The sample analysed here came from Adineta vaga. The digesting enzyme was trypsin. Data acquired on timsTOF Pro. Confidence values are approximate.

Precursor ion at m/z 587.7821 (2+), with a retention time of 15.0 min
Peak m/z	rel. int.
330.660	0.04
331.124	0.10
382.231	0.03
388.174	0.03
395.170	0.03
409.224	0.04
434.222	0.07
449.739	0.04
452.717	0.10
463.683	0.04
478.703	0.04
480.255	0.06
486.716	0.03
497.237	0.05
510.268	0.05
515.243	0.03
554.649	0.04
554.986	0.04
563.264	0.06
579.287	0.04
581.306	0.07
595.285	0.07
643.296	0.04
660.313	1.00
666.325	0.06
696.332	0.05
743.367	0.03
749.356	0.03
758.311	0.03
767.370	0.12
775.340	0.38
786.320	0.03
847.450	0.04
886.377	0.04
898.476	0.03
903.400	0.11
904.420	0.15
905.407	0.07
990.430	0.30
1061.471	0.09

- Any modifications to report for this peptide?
  No modification to report.

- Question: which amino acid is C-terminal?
  Arginine, symbol R.

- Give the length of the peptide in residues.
  A total of 10 residues.

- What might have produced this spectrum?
  1) IASQDPEMQR (almost certain, 99%)

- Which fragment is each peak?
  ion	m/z
y5++	330.660
SQD internal	331.124
y6++	388.174
y3	434.222
y8-H2O++	486.716
b5-H2O	497.237
b5	515.243
y4	563.264
y5	660.313
y6-NH3	758.311
y6	775.340
y7-NH3	886.377
y7	903.400
y8	990.430
y9	1061.471

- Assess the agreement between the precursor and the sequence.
  The calculated m/z equals 587.7797; accordingly, the error equals +4.1 ppm.